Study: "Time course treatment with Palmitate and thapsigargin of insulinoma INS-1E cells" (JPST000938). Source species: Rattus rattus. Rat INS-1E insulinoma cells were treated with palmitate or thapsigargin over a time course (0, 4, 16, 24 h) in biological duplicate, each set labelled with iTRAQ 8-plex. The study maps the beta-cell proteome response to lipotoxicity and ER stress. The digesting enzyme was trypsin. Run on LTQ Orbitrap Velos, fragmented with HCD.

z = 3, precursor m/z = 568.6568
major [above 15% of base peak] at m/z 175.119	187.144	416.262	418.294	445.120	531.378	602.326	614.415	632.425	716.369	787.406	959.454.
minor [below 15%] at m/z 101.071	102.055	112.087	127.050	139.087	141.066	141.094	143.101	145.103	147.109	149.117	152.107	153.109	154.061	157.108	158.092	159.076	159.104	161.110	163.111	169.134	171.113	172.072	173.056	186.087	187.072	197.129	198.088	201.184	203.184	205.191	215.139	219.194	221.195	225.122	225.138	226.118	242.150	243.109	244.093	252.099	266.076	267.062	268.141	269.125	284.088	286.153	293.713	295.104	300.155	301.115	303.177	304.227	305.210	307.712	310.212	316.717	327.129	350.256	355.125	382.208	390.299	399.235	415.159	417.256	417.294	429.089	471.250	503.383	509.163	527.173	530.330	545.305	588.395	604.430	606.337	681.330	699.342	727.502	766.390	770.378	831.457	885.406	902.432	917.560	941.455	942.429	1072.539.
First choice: (+304.21)-LLTIGDANGEIQR (confidence 0.99)
PTMs: an iTRAQ 8-plex tag on the N-terminus
Molecular formula: C66[13C]7H126N21[15N]O24
Precursor error: -2.0 ppm
Share of listed intensity explained: 73%
Backbone bonds with an ion: 12 of 12
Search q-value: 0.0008
Source protein: Histone-arginine methyltransferase CARM1 (Carm1, Q4AE70)
Position in protein: 38-50
Precursor neutral mass: 1702.949 Da
Residues the ladder does not order: none
Assignments: 101.071 (Q immonium), 102.055 (E immonium), 112.087 (R-NH3 immonium), 157.108 (y1-H2O+), 158.092 (y1-NH3+), 159.076 (int(DA-CO)), 171.113 (int(IG)), 172.072 (int(NG)), 173.056 (int(GD)), 175.119 (y1+), 186.087 (int(AN)), 187.072 (int(DA)), 187.144 (int(LT-CO)), 197.129 (int(LT-H2O)), 215.139 (int(LT)), 242.150 (int(IQ)), 243.109 (int(ANG)), 244.093 (int(GDA)), 286.153 (y2-NH3+), 300.155 (int(GEI)), 301.115 (int(DAN)), 303.177 (y2+), 305.210 (whole tag), 390.299 (a1+), 399.235 (y3-NH3+), 416.262 (y3+), 418.294 (b1+), 503.383 (a2+), 531.378 (b2+), 545.305 (y4+), 602.326 (y5+), 604.430 (a3+), 614.415 (b3-H2O+), 632.425 (b3+), 699.342 (y6-NH3+), 716.369 (y6+), 727.502 (b4-H2O+), 770.378 (y7-NH3+), 787.406 (y7+), 885.406 (y8-NH3+), 902.432 (y8+), 917.560 (b6+), 942.429 (y9-NH3+), 959.454 (y9+), 1072.539 (y10+)